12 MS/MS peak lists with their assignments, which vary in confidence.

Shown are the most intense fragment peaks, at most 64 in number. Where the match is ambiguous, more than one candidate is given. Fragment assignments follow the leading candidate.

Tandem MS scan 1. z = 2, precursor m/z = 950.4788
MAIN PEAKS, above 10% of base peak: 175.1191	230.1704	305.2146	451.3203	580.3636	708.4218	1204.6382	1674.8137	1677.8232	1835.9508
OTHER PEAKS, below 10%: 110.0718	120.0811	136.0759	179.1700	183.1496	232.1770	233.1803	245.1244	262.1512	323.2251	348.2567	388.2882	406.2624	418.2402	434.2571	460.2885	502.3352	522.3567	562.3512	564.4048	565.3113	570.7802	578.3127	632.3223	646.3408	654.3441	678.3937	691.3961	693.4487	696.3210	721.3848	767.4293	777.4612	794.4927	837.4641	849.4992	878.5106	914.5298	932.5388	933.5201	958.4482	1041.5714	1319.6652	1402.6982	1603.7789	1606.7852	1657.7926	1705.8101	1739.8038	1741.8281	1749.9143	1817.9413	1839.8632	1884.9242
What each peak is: 175.1191 -> y(1)+, 262.1512 -> y(2)+, 418.2402 -> y(4)+, 565.3113 -> y(5)+, 678.3937 -> y(6)+, 777.4612 -> y(7)+, 878.5106 -> y(8)+, 1041.5714 -> y(9)+, 1204.6382 -> y(10)+, 1319.6652 -> y(11)+, 434.2571 -> b(1)+, 696.3210 -> b(3)+, 245.1244 -> y(2)-NH3+, 1402.6982 -> y(12)-CH4SO+, 632.3223 -> b(3)-CH4SO+, 958.4482 -> b(5)-CH4SO+, 406.2624 -> a(1)+, 120.0811 -> immonium F, 136.0759 -> immonium Y, 305.2146 -> cleaved tag
Suggested sequence: (tmtpro)-EM(ox)N(deam)YYTVLFGVSR [0.99]
Species: Python bivittatus

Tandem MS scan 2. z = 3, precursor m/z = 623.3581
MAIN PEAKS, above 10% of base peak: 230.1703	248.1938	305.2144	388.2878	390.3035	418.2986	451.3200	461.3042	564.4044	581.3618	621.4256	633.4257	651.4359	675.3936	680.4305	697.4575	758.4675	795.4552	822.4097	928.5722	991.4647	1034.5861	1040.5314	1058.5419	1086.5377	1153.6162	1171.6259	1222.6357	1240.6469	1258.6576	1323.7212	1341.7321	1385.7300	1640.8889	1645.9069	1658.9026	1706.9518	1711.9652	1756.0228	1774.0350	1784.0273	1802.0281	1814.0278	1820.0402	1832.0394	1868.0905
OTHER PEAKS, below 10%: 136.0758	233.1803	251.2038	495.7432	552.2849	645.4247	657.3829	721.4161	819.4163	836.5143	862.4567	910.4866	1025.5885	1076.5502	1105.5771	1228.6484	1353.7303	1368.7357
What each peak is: 451.3200 -> y(1)+, 564.4044 -> y(2)+, 651.4359 -> y(3)+, 418.2986 -> b(1)+, 581.3618 -> b(2)+, 680.4305 -> b(3)+, 795.4552 -> b(4)+, 991.4647 -> b(6)+, 633.4257 -> y(3)-H2O+, 1086.5377 -> b(7)-H2O+, 390.3035 -> a(1)+, 136.0758 -> immonium Y, 305.2144 -> cleaved tag
Suggested sequence: (tmtpro)-IYVDDGLISLK(tmtpro), carrying an aluminium ion in place of three protons (+23.958 Da) at an undetermined site [0.90]
Species: Python bivittatus

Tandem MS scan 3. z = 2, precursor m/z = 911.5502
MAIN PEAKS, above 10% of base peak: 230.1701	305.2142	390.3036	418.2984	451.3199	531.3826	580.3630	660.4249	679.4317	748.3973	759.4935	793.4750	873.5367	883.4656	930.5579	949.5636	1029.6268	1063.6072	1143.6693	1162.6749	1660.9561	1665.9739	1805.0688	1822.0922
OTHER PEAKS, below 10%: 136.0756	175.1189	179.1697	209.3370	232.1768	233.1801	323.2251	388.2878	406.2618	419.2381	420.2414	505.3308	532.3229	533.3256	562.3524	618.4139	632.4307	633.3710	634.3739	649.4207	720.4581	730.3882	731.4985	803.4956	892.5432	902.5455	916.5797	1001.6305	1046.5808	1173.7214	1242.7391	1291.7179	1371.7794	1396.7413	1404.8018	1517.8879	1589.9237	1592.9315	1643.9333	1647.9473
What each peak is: 451.3199 -> y(1)+, 580.3630 -> y(2)+, 679.4317 -> y(3)+, 793.4750 -> y(4)+, 892.5432 -> y(5)+, 949.5636 -> y(6)+, 1063.6072 -> y(7)+, 1162.6749 -> y(8)+, 1291.7179 -> y(9)+, 1404.8018 -> y(10)+, 418.2984 -> b(1)+, 531.3826 -> b(2)+, 660.4249 -> b(3)+, 759.4935 -> b(4)+, 873.5367 -> b(5)+, 930.5579 -> b(6)+, 1029.6268 -> b(7)+, 1143.6693 -> b(8)+, 1242.7391 -> b(9)+, 1371.7794 -> b(10)+, 562.3524 -> y(2)-H2O+, 1046.5808 -> y(7)-NH3+, 390.3036 -> a(1)+, 632.4307 -> a(3)+, 731.4985 -> a(4)+, 1001.6305 -> a(7)+, 902.5455 -> prec-H2O++, 1822.0922 -> prec+, 305.2142 -> cleaved tag
Suggested sequence: (tmtpro)-LIEVNGVNVEK(tmtpro) [0.75]; else none of these [0.25]

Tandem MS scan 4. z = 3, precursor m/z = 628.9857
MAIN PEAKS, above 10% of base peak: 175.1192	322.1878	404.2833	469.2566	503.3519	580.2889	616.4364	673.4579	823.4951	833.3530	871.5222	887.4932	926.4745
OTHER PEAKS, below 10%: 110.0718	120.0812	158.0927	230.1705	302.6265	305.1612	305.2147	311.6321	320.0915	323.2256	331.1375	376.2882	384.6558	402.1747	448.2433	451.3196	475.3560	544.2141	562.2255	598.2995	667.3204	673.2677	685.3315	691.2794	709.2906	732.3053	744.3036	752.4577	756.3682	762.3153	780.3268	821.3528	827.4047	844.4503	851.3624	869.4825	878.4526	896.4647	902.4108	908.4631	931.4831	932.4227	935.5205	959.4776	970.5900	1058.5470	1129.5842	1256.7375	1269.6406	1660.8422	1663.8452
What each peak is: 175.1192 -> y(1)+, 322.1878 -> y(2)+, 469.2566 -> y(3)+, 598.2995 -> y(4)+, 685.3315 -> y(5)+, 756.3682 -> y(6)+, 827.4047 -> y(7)+, 926.4745 -> y(8)+, 404.2833 -> b(1)+, 503.3519 -> b(2)+, 616.4364 -> b(3)+, 673.4579 -> b(4)+, 959.4776 -> b(6)+, 1058.5470 -> b(7)+, 1129.5842 -> b(8)+, 158.0927 -> y(1)-NH3+, 305.1612 -> y(2)-NH3+, 580.2889 -> y(4)-H2O+, 667.3204 -> y(5)-H2O+, 908.4631 -> y(8)-H2O+, 1269.6406 -> b(10)-H2O+, 376.2882 -> a(1)+, 475.3560 -> a(2)+, 931.4831 -> a(6)+, 120.0812 -> immonium F, 305.2147 -> cleaved tag
Suggested sequence: (tmtpro)-VVIGM(ox)DVAASEFFR plus an aluminium ion in place of three protons (+23.958 Da), site not determined [0.90]
Species: Python bivittatus

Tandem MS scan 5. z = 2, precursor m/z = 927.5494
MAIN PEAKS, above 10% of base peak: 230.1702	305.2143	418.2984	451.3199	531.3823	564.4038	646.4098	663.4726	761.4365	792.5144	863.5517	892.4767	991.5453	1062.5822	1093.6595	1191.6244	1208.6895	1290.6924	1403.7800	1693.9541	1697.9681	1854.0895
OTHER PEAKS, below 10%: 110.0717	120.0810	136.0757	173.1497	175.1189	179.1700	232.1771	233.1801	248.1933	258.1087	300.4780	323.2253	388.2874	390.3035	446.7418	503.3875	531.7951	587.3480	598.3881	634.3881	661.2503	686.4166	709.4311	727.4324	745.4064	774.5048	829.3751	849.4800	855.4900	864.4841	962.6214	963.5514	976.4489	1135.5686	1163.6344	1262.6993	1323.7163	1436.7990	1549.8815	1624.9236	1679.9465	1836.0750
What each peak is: 451.3199 -> y(1)+, 564.4038 -> y(2)+, 663.4726 -> y(3)+, 792.5144 -> y(4)+, 863.5517 -> y(5)+, 962.6214 -> y(6)+, 1093.6595 -> y(7)+, 1208.6895 -> y(8)+, 1323.7163 -> y(9)+, 1436.7990 -> y(10)+, 418.2984 -> b(1)+, 531.3823 -> b(2)+, 646.4098 -> b(3)+, 761.4365 -> b(4)+, 892.4767 -> b(5)+, 991.5453 -> b(6)+, 1062.5822 -> b(7)+, 1191.6244 -> b(8)+, 1290.6924 -> b(9)+, 1403.7800 -> b(10)+, 774.5048 -> y(4)-H2O+, 390.3035 -> a(1)+, 503.3875 -> a(2)+, 864.4841 -> a(5)+, 963.5514 -> a(6)+, 1163.6344 -> a(8)+, 1262.6993 -> a(9)+, 1854.0895 -> prec+, 305.2143 -> cleaved tag
Suggested sequence: (tmtpro)-LIDDMVAQ(deam)VLK(tmtpro) [0.99]
Species: Python bivittatus

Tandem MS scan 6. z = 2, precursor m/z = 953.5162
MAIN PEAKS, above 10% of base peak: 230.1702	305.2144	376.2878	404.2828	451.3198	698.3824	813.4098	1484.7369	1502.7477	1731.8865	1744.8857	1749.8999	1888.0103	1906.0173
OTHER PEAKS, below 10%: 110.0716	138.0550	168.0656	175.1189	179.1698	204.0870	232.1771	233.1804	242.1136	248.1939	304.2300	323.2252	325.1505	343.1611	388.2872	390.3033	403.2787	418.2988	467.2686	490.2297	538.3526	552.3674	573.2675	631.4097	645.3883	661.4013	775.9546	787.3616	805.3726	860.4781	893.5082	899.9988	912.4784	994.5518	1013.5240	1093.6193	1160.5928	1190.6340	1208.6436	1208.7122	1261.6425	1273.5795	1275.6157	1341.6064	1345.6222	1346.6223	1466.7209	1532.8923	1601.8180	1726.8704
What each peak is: 451.3198 -> y(1)+, 538.3526 -> y(2)+, 698.3824 -> y(3)+, 813.4098 -> y(4)+, 912.4784 -> y(5)+, 1013.5240 -> y(6)+, 1160.5928 -> y(7)+, 1261.6425 -> y(8)+, 1502.7477 -> y(10)+, 404.2828 -> b(1)+, 645.3883 -> b(3)+, 893.5082 -> b(5)+, 994.5518 -> b(6)+, 1093.6193 -> b(7)+, 1208.6436 -> b(8)+, 1484.7369 -> y(10)-H2O+, 1190.6340 -> b(8)-H2O+, 376.2878 -> a(1)+, 1906.0173 -> prec+, 242.1136 -> internal P(ox)Q, 325.1505 -> internal P(ox)QT-H2O, 343.1611 -> internal P(ox)QT, 490.2297 -> internal P(ox)QTF, 305.2144 -> cleaved tag
Suggested sequence: (tmtpro)-VP(ox)QTFTVDC(cam)SK(tmtpro) [0.75]; else none of these [0.25]

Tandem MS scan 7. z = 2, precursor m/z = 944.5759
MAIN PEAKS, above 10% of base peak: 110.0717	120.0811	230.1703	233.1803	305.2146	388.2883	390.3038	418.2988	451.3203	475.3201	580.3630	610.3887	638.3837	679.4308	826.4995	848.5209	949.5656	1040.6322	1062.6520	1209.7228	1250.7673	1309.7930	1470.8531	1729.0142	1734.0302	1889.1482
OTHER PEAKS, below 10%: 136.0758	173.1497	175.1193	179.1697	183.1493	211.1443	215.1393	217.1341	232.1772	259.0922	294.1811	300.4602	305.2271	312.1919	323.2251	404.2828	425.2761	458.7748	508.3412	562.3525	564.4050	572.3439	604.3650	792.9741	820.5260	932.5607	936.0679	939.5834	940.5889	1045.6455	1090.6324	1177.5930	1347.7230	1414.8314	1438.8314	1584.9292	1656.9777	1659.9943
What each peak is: 451.3203 -> y(1)+, 580.3630 -> y(2)+, 679.4308 -> y(3)+, 826.4995 -> y(4)+, 939.5834 -> y(5)+, 1040.6322 -> y(6)+, 1250.7673 -> y(8)+, 1470.8531 -> y(10)+, 418.2988 -> b(1)+, 475.3201 -> b(2)+, 638.3837 -> b(3)+, 848.5209 -> b(5)+, 949.5656 -> b(6)+, 1062.6520 -> b(7)+, 1209.7228 -> b(8)+, 562.3525 -> y(2)-H2O+, 390.3038 -> a(1)+, 610.3887 -> a(3)+, 820.5260 -> a(5)+, 936.0679 -> prec-NH3++, 183.1493 -> internal PI-CO, 211.1443 -> internal PI, 215.1393 -> internal IT, 294.1811 -> internal PIT-H2O, 312.1919 -> internal PIT, 425.2761 -> internal PITL, 572.3439 -> internal PITLF, 120.0811 -> immonium F, 136.0758 -> immonium Y, 305.2146 -> cleaved tag
Suggested sequence: (tmtpro)-IGYPITLFVEK(tmtpro) [0.99]
Species: Python bivittatus

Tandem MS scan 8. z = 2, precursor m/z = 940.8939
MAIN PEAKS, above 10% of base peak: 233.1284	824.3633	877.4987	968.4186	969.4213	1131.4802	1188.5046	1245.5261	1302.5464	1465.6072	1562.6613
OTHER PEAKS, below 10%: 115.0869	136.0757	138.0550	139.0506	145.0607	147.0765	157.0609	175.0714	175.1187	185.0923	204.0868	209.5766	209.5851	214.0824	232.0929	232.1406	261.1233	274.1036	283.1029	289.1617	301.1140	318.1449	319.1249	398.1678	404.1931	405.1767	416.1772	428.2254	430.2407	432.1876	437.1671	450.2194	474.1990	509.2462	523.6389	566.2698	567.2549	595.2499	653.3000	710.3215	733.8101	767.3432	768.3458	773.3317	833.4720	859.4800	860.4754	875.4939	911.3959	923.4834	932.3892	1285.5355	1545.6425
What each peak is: 175.1187 -> y(1)+, 232.1406 -> y(2)+, 289.1617 -> y(3)+, 509.2462 -> y(5)+, 566.2698 -> y(6)+, 653.3000 -> y(7)+, 710.3215 -> y(8)+, 767.3432 -> y(9)+, 824.3633 -> y(10)+, 911.3959 -> y(11)+, 968.4186 -> y(12)+, 1131.4802 -> y(13)+, 1188.5046 -> y(14)+, 1245.5261 -> y(15)+, 1302.5464 -> y(16)+, 1465.6072 -> y(17)+, 1562.6613 -> y(18)+, 175.0714 -> b(2)+, 232.0929 -> b(3)+, 319.1249 -> b(4)+, 416.1772 -> b(5)+, 1545.6425 -> y(18)-NH3+, 157.0609 -> b(2)-H2O+, 214.0824 -> b(3)-H2O+, 301.1140 -> b(4)-H2O+, 398.1678 -> b(5)-H2O+, 147.0765 -> a(2)+, 145.0607 -> internal SG, 185.0923 -> internal SP, 233.1284 -> internal PY-CO, 261.1233 -> internal PY, 318.1449 -> internal PYG, 405.1767 -> internal GSPY, 432.1876 -> internal PYGGG, 595.2499 -> internal PYGGGY, 136.0757 -> immonium Y
Suggested sequence: SSGSPYGGGYGSGGGSGGYGGR [0.99]
Species: Python bivittatus

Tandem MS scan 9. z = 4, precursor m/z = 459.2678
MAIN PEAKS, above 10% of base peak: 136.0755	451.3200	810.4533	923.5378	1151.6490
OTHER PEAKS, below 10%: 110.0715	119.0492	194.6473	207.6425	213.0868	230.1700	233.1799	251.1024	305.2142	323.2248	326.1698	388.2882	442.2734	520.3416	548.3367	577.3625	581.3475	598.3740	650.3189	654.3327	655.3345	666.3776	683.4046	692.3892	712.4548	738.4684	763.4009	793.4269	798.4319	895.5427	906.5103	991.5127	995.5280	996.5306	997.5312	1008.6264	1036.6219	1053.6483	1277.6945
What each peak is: 451.3200 -> y(1)+, 520.3416 -> y(2)+, 683.4046 -> y(3)+, 798.4319 -> y(4)+, 442.2734 -> b(1)+, 598.3740 -> b(2)+, 810.4533 -> b(4)+, 923.5378 -> b(5)+, 1036.6219 -> b(6)+, 1151.6490 -> b(7)+, 666.3776 -> y(3)-NH3+, 581.3475 -> b(2)-NH3+, 793.4269 -> b(4)-NH3+, 906.5103 -> b(5)-NH3+, 895.5427 -> a(5)+, 1008.6264 -> a(6)+, 213.0868 -> internal PD, 326.1698 -> internal PDL, 110.0715 -> immonium H, 136.0755 -> immonium Y, 305.2142 -> cleaved tag
Suggested sequence: (tmtpro)-HRPDLIDYS(-h2o)K(tmtpro) [0.90]
Species: Python bivittatus

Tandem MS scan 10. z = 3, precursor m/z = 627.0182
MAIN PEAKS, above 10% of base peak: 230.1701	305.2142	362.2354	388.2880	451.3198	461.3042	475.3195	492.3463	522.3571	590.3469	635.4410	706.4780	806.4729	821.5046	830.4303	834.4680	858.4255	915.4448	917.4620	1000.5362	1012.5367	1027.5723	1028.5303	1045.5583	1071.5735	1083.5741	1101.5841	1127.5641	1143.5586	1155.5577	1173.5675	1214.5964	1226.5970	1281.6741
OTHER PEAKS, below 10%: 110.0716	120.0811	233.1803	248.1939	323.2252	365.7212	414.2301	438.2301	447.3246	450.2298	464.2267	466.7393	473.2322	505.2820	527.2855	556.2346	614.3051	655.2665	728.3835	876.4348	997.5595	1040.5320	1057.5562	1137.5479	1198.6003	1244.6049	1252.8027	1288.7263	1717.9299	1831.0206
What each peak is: 451.3198 -> y(1)+, 522.3571 -> y(2)+, 635.4410 -> y(3)+, 706.4780 -> y(4)+, 821.5046 -> y(5)+, 362.2354 -> b(1)+, 475.3195 -> b(2)+, 614.3051 -> b(3)+, 858.4255 -> b(5)+, 1173.5675 -> b(8)+, 1244.6049 -> b(9)+, 1040.5320 -> b(7)-H2O+, 1155.5577 -> b(8)-H2O+, 1226.5970 -> b(9)-H2O+, 447.3246 -> a(2)+, 830.4303 -> a(5)+, 120.0811 -> immonium F, 305.2142 -> cleaved tag
Suggested sequence: (tmtpro)-GIDPFSLDALAK(tmtpro) with an aluminium ion in place of three protons (+23.958 Da) (unlocalised) [0.90]
Species: Python bivittatus

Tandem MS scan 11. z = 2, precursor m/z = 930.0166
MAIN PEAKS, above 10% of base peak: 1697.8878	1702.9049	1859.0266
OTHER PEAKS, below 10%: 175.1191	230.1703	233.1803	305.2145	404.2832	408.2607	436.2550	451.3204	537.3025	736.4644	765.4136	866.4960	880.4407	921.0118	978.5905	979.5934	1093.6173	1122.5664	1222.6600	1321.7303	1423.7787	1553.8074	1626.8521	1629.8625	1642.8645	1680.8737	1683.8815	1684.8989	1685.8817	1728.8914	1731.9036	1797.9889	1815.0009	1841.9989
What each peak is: 175.1191 -> y(1)+, 736.4644 -> y(3)+, 978.5905 -> y(5)+, 1093.6173 -> y(6)+, 1222.6600 -> y(7)+, 1321.7303 -> y(8)+, 436.2550 -> b(1)+, 537.3025 -> b(2)+, 765.4136 -> b(4)+, 880.4407 -> b(5)+, 1122.5664 -> b(7)+, 408.2607 -> a(1)+, 305.2145 -> cleaved tag, 979.5934 -> y(5)+ 13C
Suggested sequence: (tmtpro)-MTVEDLEK(tmtpro)ER as its M+1 isotope [0.90]
Species: Python bivittatus

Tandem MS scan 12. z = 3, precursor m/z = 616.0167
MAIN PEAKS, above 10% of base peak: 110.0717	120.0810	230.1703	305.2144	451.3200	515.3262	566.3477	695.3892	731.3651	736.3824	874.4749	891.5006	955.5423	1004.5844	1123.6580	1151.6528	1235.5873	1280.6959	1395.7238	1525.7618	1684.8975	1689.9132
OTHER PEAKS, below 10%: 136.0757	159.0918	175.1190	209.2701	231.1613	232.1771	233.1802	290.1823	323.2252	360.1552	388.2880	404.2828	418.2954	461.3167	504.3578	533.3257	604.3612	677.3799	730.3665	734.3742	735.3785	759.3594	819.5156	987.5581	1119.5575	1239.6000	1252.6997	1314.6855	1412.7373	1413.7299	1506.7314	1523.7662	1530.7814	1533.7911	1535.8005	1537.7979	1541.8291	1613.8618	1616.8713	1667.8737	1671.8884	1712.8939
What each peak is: 451.3200 -> y(1)+, 566.3477 -> y(2)+, 695.3892 -> y(3)+, 955.5423 -> y(5)+, 1314.6855 -> y(8)+, 461.3167 -> b(1)+, 231.1613 -> b(1)++, 891.5006 -> b(5)+, 1004.5844 -> b(6)+, 1151.6528 -> b(7)+, 1280.6959 -> b(8)+, 1395.7238 -> b(9)+, 677.3799 -> y(3)-H2O+, 515.3262 -> b(2)-NH3+, 874.4749 -> b(5)-NH3+, 987.5581 -> b(6)-NH3+, 504.3578 -> a(2)+, 1123.6580 -> a(7)+, 1252.6997 -> a(8)+, 360.1552 -> internal PFD, 120.0810 -> immonium F, 305.2144 -> cleaved tag
Suggested sequence: (tmtpro)-RAPFDLFEN(deam)K(tmtpro) [0.99]
Species: Python bivittatus

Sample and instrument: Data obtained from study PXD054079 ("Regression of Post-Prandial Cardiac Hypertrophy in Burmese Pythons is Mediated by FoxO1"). Species: Python bivittatus. Digestion: trypsin. The mass spectrometer used for acquisition was Q Exactive HF-X. The software merged each recognised isotope cluster into one peak at charge 1.